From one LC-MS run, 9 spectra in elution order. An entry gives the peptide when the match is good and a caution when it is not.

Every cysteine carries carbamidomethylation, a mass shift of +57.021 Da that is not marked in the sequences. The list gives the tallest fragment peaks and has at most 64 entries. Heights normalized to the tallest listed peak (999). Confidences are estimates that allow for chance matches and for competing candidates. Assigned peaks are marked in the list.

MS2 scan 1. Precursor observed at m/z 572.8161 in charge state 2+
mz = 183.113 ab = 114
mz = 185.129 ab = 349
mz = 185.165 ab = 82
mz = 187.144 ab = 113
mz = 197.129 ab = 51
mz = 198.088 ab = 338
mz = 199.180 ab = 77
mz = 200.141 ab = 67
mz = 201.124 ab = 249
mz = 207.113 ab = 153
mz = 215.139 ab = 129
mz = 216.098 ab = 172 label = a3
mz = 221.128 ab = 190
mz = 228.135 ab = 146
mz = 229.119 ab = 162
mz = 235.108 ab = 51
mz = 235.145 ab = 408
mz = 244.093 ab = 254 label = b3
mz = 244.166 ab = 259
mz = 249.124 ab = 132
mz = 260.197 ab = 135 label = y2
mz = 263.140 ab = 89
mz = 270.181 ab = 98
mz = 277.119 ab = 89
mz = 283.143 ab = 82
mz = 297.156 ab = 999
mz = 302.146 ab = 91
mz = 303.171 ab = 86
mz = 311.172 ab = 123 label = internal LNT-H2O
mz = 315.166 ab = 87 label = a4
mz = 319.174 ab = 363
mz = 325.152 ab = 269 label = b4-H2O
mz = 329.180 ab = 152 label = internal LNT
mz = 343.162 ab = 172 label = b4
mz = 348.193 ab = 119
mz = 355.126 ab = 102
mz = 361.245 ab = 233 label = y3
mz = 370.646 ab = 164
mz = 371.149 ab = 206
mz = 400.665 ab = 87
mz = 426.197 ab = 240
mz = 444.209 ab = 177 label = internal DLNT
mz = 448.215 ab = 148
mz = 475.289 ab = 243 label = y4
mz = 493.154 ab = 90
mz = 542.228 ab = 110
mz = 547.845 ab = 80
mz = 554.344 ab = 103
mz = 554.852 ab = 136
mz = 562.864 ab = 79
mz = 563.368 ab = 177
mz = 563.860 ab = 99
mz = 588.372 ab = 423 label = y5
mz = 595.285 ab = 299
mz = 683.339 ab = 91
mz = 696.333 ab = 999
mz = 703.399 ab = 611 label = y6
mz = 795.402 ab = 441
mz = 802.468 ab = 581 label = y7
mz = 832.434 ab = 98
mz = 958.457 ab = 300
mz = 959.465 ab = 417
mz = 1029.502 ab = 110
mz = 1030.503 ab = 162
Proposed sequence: EGGVVDLNTLK
Probability: 0.99
Runners-up: nothing close
Mods: none | Calculated monoisotopic mass: 1143.6136 Da | Cleavages seen: 7 of 10 | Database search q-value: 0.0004 | Residues whose order the peaks leave open: E1-G3, L10-K11

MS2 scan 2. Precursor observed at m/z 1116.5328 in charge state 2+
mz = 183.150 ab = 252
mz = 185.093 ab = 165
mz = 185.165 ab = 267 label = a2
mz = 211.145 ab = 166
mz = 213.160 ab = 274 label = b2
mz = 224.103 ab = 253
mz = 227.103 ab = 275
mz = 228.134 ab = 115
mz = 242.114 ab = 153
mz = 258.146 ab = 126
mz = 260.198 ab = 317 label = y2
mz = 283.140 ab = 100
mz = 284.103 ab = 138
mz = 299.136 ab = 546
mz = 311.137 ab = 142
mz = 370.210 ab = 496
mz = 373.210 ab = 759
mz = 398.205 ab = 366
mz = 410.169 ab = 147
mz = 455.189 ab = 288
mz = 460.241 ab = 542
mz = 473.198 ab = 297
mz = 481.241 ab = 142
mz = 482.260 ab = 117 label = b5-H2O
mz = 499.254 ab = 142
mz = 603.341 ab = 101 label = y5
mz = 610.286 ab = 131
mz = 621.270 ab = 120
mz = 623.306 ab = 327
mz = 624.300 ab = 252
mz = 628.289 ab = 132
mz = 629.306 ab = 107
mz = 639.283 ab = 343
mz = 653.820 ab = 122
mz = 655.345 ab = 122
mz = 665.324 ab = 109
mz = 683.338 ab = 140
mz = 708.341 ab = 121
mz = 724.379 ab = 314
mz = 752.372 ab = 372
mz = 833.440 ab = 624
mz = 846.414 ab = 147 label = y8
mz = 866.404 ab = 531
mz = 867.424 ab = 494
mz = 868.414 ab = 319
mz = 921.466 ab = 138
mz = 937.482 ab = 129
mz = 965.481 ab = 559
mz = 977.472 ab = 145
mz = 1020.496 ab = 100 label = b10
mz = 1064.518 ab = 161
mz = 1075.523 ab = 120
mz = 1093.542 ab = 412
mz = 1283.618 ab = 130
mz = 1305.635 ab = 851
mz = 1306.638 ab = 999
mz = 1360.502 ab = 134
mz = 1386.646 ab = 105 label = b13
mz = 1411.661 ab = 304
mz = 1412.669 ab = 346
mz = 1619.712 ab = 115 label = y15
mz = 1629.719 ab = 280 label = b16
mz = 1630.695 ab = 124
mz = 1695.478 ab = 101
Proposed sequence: VLESAIANAEHNDGADIDDLK with a sodium ion in place of a proton (+21.982 Da) (unlocalised)
Probability: 0.30
Runners-up: nothing close

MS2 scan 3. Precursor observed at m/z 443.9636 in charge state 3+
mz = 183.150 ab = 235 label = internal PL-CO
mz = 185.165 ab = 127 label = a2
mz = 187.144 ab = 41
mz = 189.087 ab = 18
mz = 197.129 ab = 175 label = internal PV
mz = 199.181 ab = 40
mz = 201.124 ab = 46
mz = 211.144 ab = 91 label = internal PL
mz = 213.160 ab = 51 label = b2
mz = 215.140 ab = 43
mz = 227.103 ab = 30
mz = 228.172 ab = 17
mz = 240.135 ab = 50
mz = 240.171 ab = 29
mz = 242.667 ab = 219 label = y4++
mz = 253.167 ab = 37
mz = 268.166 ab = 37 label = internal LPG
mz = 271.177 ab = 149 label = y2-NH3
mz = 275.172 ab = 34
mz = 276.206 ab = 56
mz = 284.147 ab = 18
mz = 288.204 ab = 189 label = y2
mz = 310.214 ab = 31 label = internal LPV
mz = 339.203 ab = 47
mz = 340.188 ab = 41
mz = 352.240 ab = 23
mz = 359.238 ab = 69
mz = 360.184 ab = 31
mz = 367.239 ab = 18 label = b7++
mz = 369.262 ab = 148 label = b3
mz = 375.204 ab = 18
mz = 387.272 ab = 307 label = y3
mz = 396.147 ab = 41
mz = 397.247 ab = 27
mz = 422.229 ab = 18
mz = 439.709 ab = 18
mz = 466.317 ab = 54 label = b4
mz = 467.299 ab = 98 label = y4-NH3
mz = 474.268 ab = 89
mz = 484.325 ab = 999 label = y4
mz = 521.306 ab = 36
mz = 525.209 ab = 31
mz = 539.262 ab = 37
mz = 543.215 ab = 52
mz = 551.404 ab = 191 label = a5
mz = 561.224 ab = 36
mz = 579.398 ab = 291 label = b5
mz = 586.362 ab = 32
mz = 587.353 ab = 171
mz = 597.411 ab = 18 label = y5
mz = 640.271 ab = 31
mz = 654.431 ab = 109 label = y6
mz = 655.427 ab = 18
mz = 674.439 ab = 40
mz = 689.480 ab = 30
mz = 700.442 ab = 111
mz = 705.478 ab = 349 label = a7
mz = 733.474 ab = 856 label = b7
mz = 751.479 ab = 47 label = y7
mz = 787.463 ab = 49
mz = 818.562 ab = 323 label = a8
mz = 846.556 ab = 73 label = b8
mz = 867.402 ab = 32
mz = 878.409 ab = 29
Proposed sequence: VIRPLPGLPVIR
Probability: 0.99
Runners-up: nothing close
Mods: none | Calculated monoisotopic mass: 1328.8656 Da | Cleavages seen: 9 of 11 | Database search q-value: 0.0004 | Residues whose order the peaks leave open: V1-I2, I11-R12

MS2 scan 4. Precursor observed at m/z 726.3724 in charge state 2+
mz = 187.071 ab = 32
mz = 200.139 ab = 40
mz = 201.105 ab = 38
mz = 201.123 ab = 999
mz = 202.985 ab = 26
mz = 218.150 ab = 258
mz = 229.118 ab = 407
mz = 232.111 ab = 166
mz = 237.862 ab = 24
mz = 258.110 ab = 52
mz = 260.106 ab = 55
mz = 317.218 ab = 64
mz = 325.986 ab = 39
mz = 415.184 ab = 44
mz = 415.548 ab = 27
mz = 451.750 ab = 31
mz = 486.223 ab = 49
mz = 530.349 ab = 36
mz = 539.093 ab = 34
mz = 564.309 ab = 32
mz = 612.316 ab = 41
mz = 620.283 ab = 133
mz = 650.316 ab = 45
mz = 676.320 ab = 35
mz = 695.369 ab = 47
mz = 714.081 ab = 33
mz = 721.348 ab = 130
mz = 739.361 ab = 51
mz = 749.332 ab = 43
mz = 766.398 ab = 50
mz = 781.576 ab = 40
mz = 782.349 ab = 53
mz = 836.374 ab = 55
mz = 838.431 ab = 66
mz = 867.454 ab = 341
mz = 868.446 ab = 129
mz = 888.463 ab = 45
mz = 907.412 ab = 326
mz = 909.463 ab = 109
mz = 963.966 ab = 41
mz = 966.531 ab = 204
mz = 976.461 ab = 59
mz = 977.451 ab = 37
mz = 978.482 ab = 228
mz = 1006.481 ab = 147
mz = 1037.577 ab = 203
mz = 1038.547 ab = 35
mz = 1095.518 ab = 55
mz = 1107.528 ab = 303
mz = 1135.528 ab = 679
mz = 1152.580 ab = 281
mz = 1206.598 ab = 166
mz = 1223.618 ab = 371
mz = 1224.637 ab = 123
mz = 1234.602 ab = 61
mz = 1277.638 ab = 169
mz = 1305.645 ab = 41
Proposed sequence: not identified

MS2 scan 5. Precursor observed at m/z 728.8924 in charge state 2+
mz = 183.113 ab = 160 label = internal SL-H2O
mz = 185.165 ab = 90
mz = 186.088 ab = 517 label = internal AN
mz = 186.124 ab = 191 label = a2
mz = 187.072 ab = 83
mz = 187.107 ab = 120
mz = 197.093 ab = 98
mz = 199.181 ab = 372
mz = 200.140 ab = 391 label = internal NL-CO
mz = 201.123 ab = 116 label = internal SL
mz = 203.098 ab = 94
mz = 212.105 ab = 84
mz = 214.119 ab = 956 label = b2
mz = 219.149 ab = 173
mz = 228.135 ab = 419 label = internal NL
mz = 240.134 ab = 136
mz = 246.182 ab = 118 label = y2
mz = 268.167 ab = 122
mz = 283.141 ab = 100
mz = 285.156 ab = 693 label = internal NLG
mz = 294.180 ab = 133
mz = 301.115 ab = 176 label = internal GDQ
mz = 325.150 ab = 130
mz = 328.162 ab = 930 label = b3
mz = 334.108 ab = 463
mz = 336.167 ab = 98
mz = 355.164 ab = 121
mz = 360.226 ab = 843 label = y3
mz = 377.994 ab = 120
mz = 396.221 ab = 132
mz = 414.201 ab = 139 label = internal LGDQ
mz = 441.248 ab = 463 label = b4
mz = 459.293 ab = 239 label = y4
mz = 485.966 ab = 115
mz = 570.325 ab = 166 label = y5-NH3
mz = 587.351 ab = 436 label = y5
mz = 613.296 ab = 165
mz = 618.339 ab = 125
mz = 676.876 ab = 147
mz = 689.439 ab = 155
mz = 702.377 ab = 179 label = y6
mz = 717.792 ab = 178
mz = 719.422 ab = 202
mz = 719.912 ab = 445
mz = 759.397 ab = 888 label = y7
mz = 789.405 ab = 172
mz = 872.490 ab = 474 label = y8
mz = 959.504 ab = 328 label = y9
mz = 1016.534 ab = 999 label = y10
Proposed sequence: [Carbamyl]-VANLGSLGDQVNVK
Probability: 0.90
Runners-up: nothing close
Mods: carbamylation on the N-terminus | Calculated monoisotopic mass: 1455.7682 Da | Cleavages seen: 11 of 13 | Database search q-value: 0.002 | Residues whose order the peaks leave open: V1-A2, V13-K14

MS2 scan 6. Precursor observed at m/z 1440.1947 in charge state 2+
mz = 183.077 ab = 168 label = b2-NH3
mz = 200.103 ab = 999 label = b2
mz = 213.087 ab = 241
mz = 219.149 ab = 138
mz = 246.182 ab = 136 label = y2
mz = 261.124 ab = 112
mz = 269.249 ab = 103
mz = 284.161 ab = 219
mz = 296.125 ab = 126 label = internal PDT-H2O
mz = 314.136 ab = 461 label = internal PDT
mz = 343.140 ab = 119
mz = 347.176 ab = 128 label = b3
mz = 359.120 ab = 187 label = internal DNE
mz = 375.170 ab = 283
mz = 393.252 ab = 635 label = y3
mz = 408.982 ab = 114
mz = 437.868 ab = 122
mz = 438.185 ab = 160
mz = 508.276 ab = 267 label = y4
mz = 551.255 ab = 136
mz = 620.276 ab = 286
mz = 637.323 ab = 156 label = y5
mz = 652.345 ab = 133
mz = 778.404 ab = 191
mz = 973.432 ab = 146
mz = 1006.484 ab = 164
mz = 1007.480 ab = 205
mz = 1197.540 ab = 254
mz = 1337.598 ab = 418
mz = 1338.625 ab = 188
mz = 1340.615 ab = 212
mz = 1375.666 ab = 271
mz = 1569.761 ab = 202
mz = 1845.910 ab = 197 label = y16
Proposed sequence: AQFPDTPYIARPGNINAWDNEDFVK picked at isotope +1
Probability: 0.85
Runners-up: AQFPDTPYIARPGNINAWDN[Deamidated]EDFVK, 0.05
Mods: none | Calculated monoisotopic mass: 2877.3722 Da | Cleavages seen: 7 of 24 | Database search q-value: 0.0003 | Residues whose order the peaks leave open: A1-Q2, P4-I9, A10-N20, V24-K25

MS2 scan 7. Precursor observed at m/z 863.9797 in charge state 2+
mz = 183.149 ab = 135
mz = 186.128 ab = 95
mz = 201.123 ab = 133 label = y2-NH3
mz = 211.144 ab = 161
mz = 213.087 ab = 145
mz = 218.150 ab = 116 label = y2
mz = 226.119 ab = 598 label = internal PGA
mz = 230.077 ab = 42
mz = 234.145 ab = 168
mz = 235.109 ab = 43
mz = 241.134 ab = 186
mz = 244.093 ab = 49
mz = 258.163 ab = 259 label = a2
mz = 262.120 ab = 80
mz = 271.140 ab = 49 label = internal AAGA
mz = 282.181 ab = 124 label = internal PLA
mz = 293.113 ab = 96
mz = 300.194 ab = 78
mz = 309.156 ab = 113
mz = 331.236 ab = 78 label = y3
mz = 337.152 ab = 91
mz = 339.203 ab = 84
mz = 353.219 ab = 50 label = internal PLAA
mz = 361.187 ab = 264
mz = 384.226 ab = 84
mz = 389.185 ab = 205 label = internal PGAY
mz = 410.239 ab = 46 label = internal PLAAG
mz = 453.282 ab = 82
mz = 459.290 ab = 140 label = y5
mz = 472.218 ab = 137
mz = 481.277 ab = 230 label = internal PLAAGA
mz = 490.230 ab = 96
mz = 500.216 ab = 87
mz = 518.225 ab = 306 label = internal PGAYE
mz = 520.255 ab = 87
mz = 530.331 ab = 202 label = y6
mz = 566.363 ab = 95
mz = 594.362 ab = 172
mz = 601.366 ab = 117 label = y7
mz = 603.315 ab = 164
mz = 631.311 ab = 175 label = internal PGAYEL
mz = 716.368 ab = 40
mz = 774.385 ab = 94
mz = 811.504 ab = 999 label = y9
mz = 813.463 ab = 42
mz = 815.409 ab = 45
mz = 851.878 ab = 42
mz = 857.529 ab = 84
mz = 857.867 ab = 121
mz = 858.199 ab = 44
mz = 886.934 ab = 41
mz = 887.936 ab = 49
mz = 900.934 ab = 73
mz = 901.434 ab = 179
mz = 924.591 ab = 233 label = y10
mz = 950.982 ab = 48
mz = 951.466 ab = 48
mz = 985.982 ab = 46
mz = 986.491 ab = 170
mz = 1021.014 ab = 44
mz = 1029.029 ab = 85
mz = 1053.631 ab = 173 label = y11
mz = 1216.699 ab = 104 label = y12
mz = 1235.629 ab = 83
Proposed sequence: WVPGAYELPLAAGALAK
Probability: 0.99
Runners-up: nothing close
Mods: none | Calculated monoisotopic mass: 1725.9454 Da | Cleavages seen: 9 of 16 | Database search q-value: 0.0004 | Residues whose order the peaks leave open: W1-A5, P9-L10, G13-A14, A16-K17

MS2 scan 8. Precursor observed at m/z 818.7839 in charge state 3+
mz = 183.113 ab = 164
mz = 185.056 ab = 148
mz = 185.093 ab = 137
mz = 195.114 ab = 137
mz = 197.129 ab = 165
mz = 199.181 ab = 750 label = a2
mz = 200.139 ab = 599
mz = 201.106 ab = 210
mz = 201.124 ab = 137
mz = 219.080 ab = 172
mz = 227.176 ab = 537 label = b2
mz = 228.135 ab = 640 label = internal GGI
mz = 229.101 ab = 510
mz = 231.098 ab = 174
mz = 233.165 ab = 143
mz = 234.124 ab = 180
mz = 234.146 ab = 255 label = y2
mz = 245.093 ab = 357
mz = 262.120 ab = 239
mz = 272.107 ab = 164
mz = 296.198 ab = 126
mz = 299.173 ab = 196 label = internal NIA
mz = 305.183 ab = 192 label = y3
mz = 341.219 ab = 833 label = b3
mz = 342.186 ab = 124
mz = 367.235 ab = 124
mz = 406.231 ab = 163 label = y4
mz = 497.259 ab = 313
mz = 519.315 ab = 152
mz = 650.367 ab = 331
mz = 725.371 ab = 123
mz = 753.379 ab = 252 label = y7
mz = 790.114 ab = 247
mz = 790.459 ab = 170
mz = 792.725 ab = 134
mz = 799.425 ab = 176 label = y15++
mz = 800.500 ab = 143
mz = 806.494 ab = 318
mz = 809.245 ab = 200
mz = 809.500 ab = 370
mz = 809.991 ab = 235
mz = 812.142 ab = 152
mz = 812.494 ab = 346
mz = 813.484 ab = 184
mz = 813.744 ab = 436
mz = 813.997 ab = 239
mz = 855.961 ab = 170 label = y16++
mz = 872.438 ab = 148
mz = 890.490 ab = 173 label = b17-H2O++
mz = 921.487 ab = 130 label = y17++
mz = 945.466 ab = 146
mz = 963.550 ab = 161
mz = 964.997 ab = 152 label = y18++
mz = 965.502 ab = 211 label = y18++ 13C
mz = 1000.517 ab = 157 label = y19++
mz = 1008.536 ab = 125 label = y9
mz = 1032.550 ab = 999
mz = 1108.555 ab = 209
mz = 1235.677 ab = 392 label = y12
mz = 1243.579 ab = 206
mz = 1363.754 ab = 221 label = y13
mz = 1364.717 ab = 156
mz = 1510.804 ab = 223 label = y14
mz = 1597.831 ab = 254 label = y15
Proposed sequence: IINIASMLSFQGGIRVPSYTASK picked at isotope +1
Probability: 0.99
Runners-up: nothing close
Mods: none | Calculated monoisotopic mass: 2452.3148 Da | Cleavages seen: 15 of 22 | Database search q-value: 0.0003 | Residues whose order the peaks leave open: G12-I14, R15-V16, P17-Y19, S22-K23

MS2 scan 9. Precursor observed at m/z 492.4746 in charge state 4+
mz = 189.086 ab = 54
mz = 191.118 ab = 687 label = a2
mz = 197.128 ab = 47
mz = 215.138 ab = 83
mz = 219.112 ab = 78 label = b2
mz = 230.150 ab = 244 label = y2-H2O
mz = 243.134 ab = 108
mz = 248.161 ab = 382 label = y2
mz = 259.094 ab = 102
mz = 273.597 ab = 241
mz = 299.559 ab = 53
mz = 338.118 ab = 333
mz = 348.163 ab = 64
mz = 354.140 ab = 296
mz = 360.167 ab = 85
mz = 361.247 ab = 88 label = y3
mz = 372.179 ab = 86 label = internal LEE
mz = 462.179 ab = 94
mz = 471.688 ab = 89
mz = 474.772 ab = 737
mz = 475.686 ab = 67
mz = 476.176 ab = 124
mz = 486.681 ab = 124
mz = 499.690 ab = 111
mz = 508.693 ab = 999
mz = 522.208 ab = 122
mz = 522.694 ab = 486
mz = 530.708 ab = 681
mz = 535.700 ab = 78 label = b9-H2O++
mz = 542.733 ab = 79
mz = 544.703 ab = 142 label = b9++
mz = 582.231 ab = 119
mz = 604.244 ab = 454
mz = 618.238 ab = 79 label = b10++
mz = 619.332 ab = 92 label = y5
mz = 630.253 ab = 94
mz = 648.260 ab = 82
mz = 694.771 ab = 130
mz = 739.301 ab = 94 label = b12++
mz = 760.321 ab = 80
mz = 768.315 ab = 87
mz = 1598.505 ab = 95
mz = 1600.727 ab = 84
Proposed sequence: AFTSEEFTHFLEELTK + a calcium ion in place of two protons (+37.947 Da) (site open)
Probability: 0.40
Runners-up: nothing close

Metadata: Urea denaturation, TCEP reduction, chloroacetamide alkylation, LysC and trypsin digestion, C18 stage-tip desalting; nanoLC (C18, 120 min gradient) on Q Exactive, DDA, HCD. Sample conditions: organism: Escherichia coli prey with Bdellovibrio bacteriovorus predator; strain: B. bacteriovorus HD100 Δbd0875 on E. coli S17-1; material: empty bdelloplasts enriched by Percoll gradient; genotype: predator deletion of bd0875 (MIDAS adhesin). Proteins were subjected to digestion with trypsin. Fragmentation was carried out by HCD, with Q Exactive as the instrument.